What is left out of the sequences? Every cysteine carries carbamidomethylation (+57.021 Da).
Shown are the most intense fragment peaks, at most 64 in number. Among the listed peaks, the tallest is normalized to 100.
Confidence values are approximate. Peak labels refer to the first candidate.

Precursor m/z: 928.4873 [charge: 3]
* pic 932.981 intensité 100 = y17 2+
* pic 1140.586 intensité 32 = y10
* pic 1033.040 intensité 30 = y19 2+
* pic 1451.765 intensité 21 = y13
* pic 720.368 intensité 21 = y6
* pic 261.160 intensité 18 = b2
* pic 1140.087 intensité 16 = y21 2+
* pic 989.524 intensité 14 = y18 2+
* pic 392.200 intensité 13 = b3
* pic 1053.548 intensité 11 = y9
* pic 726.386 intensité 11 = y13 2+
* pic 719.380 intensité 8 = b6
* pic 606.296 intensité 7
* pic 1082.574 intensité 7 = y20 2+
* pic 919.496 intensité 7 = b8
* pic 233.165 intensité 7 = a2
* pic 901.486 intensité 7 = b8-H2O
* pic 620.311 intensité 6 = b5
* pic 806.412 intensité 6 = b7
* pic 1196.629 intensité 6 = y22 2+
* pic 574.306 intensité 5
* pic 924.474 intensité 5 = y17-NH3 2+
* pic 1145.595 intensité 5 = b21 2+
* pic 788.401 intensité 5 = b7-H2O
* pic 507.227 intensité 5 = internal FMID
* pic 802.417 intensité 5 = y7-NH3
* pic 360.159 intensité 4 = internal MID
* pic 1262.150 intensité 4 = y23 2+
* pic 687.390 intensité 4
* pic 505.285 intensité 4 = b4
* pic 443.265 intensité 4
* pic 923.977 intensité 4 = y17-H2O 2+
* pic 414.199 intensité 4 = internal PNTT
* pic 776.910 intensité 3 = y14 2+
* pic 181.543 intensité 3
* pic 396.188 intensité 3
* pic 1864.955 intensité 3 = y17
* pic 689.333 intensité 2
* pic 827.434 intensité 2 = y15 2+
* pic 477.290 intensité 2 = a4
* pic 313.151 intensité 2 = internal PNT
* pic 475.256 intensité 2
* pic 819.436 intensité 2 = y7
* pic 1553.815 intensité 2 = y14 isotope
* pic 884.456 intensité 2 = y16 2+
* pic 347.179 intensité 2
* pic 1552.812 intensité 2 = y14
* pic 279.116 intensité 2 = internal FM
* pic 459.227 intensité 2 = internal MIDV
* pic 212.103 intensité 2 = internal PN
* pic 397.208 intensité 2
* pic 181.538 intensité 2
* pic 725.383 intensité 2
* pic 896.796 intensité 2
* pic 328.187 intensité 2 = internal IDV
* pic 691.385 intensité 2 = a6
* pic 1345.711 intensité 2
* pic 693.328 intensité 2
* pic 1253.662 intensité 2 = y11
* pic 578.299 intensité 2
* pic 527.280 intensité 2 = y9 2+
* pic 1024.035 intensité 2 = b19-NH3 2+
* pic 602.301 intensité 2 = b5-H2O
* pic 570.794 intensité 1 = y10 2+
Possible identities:
1) IFMIDVSLPNTTPTISPHVPEFTAR (confidence 0.99)
PTMs: none
Matched intensity: 90%
Bonds covered: 17 of 24
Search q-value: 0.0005
Observed mass: 2782.440 Da
Specificity: one end was not made by the enzyme
Stretches of unproven order: I1-F2, P13-T14, P17-H18, P20-E21, F22-R25

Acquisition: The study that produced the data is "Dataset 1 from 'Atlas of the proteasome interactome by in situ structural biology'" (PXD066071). Sample source (organism): Homo sapiens. Conditions of this sample: treatment: in situ SDA crosslinking with UV; fraction: SEC fraction 5. The proteins were cleaved with trypsin. Instrument of acquisition: Orbitrap Eclipse.